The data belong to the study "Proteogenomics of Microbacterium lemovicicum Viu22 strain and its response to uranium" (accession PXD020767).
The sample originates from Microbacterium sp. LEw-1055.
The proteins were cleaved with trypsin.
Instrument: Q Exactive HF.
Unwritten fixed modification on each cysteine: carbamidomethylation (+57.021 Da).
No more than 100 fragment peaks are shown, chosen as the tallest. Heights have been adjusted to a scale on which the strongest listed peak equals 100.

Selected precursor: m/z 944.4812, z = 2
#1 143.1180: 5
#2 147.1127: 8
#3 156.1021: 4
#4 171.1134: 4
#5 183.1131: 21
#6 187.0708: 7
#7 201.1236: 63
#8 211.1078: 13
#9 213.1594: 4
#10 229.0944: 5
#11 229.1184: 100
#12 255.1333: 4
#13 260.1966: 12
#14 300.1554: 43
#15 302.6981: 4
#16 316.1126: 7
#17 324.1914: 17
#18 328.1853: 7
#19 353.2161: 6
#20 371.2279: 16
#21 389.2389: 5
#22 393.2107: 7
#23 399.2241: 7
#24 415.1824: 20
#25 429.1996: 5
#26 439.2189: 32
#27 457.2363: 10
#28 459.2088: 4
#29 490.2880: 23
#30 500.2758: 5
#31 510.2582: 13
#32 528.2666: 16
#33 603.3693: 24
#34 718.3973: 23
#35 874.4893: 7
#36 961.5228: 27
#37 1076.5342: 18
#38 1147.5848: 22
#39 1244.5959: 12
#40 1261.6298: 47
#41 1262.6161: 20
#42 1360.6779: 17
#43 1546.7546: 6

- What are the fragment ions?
  147.1127	y1
260.1966	y2
389.2389	y3
490.2880	y4
603.3693	y5
718.3973	y6
874.4893	y8
961.5228	y9
1076.5342	y10
1147.5848	y11
1261.6298	y12
1360.6779	y13
1546.7546	y15
229.1184	b2
528.2666	b5
371.2279	y3-H2O
1244.5959	y12-NH3
211.1078	b2-H2O
324.1914	b3-H2O
439.2189	b4-H2O
510.2582	b5-H2O
201.1236	a2
143.1180	internal AV-CO
171.1134	internal AV
187.0708	internal DA
213.1594	internal VL
300.1554	internal LDA
328.1853	internal VLD
399.2241	internal VLDA
459.2088	internal DLTE

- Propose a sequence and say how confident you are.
  EVLDAVNADSGVDLTELK (prob. 99%)

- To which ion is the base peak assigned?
  That peak, m/z 229.1184, is b2: the first 2 residues (EV), charge 1+.

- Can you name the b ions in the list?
  b2 and b5.

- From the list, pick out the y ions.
  y1, y2, y3, y4, y5, y6, y8, y9, y10, y11, y12, y13 and y15.